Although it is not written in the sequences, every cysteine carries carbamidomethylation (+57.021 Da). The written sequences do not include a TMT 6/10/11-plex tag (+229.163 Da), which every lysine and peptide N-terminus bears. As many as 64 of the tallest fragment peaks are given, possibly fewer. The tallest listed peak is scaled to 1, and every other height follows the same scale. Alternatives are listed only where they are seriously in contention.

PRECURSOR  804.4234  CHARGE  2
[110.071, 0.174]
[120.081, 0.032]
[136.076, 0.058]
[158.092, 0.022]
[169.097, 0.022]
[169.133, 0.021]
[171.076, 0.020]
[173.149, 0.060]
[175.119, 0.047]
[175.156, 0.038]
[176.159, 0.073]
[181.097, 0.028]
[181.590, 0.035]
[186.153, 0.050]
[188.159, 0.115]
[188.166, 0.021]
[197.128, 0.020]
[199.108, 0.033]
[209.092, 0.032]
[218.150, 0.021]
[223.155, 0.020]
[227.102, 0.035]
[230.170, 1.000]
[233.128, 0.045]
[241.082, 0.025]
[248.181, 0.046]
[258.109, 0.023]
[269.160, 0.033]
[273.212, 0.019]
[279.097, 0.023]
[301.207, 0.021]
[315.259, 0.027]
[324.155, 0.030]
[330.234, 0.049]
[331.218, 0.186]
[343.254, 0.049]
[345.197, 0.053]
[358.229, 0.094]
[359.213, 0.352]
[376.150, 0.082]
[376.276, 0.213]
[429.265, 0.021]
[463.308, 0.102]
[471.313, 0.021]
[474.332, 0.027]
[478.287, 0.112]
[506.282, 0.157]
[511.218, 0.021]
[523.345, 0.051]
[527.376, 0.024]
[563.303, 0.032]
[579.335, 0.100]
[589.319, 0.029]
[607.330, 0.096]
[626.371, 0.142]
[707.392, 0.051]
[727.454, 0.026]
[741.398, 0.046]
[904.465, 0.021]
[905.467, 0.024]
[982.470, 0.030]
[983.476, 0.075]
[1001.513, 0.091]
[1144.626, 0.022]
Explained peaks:
376.276 → y1 +K
463.308 → y2 +S
626.371 → y3 +Y
741.398 → y4 +D
904.465 → y5 +Y
1001.513 → y6 +P
359.213 → b1 +E
506.282 → b2 +F
607.330 → b3 +T
982.470 → b6 +PYD
589.319 → b3-H2O
331.218 → a1
478.287 → a2
579.335 → a3
376.150 → int. PYD
120.081 → imm. F
136.076 → imm. Y
230.170 → tag ion
Ranking:
1. EFTPYDYSK, probability 99%
Theoretical neutral mass: 1606.8285 Da
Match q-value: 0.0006
Residues whose order the peaks leave open: none

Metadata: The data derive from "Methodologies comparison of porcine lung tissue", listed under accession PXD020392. The biological material was derived from Sus scrofa domesticus. Sample details: material: lung tissue; tmt mix: control and hydrogen sulfide inhalation lung samples; fraction: fraction 4. The protease here was trypsin. Fragment spectra were generated by HCD and measured on Orbitrap Fusion Lumos.